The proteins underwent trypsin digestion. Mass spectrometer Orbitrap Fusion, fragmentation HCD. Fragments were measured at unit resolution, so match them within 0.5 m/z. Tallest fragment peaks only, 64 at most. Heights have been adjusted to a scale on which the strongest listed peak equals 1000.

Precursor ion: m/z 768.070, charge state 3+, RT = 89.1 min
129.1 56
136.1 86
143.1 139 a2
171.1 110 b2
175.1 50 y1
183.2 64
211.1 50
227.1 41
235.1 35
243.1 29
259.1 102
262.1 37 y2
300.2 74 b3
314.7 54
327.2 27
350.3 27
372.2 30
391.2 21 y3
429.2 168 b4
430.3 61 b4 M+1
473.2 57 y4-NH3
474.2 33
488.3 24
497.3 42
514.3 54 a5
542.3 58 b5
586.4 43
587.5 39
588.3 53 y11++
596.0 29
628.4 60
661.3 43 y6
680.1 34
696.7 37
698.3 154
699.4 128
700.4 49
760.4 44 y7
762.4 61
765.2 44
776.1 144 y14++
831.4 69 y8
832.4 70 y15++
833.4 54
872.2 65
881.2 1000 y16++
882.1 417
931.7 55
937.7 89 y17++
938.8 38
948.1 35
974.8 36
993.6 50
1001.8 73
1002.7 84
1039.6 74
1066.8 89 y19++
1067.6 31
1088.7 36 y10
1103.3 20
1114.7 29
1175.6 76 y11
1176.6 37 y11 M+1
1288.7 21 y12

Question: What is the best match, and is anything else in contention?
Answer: {"GLEEIPIFDISEKAVNGVESR": 0.99}